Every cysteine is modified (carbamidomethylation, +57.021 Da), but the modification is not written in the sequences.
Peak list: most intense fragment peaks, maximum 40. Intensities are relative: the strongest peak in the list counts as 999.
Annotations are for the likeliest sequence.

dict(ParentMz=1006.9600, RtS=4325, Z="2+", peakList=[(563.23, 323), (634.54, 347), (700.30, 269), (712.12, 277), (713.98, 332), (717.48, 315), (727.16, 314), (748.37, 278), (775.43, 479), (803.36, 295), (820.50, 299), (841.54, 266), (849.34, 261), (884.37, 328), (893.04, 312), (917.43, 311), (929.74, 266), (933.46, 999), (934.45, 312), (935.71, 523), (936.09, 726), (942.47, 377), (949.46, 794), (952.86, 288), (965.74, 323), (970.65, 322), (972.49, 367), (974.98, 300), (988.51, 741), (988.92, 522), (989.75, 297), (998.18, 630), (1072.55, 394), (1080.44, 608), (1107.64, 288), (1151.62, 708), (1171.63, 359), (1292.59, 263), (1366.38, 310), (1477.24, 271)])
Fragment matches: 563.23 -> y4, 820.50 -> y6 +QE, 1151.62 -> y9 +AFL, 1366.38 -> y11 +TN, 849.34 -> y14++ +SDE, 893.04 -> y15++ +S, 949.46 -> y16++ +L, 748.37 -> b7, 803.36 -> y6-NH3, 933.46 -> y7 or b9, 1080.44 -> y8 or b10, 998.18 -> p-H2O++
Best candidate: DLSSDETNAFLQEQCKK (0.99)
PTMs: only the fixed ones | Error: -5.1 ppm | Explained intensity: 36% | Cleavages seen: 8 of 16 | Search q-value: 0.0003 | Protein match: Lysine--tRNA ligase (AB1Y20_018299, A0AB34JPL7) | Location: 497-513 | Protein's organism: Prymnesium parvum

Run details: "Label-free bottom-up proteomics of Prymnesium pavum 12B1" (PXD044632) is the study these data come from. The sample was taken from Prymnesium parvum. The sample: strain: 12B1; material: lyophilized cell pellet; extract: tryptic peptides (urea/SDS lysate). The sample was digested using trypsin. The mass spectrometer used was Orbitrap Fusion, with CID as the fragmentation method. The fragment scans are low resolution (about ±0.5 m/z).